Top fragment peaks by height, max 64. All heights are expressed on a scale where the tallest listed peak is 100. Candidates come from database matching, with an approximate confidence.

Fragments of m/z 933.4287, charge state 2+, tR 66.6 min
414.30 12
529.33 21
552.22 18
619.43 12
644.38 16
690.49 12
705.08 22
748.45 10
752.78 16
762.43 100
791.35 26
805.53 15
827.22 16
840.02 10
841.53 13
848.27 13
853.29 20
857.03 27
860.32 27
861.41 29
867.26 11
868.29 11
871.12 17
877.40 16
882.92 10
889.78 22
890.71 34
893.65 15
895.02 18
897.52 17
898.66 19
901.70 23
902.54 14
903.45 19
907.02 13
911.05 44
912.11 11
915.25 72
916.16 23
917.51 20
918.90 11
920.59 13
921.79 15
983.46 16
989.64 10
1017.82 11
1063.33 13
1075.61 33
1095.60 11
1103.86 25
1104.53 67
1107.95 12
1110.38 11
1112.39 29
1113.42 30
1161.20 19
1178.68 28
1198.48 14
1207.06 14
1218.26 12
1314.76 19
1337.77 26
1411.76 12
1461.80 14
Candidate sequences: {"(ac)-MQQVDFGQQPIFDDR": 0.99}
Modified residues: acetylation on the N-terminus
Formula: C81H120N22O27S
Intensity explained: 28%
Source protein: C2 domain-containing protein (Tb04.29M18.770, Q583I5)
Measured neutral mass: 1864.843 Da
Annotated peaks:
414.30 12 n/a
529.33 21 b4
552.22 18 y4
619.43 12 n/a
644.38 16 b5
690.49 12 n/a
705.08 22 n/a
748.45 10 n/a
752.78 16 n/a
762.43 100 y6
791.35 26 b6
805.53 15 n/a
827.22 16 n/a
840.02 10 n/a
841.53 13 n/a
848.27 13 n/a
853.29 20 n/a
857.03 27 n/a
860.32 27 n/a
861.41 29 n/a
867.26 11 n/a
868.29 11 n/a
871.12 17 n/a
877.40 16 n/a
882.92 10 n/a
889.78 22 n/a
890.71 34 y7
893.65 15 n/a
895.02 18 n/a
897.52 17 n/a
898.66 19 n/a
901.70 23 n/a
902.54 14 n/a
903.45 19 n/a
907.02 13 n/a
911.05 44 n/a
912.11 11 n/a
915.25 72 n/a
916.16 23 n/a
917.51 20 n/a
918.90 11 n/a
920.59 13 n/a
921.79 15 n/a
983.46 16 n/a
989.64 10 n/a
1017.82 11 n/a
1063.33 13 n/a
1075.61 33 y9
1095.60 11 n/a
1103.86 25 n/a
1104.53 67 b9
1107.95 12 n/a
1110.38 11 n/a
1112.39 29 n/a
1113.42 30 n/a
1161.20 19 n/a
1178.68 28 n/a
1198.48 14 n/a
1207.06 14 n/a
1218.26 12 n/a
1314.76 19 b11
1337.77 26 y11
1411.76 12 n/a
1461.80 14 b12

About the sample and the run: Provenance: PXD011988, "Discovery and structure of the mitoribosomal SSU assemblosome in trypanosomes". The sample was sourced from Trypanosoma brucei brucei TREU927. Sample details: strain: TREU927; material: affinity-purified mitoribosomal small subunit assembly intermediate. enzyme=trypsin. Data acquired on LTQ Orbitrap Elite. MS2 resolution: low (0.5 m/z tolerance).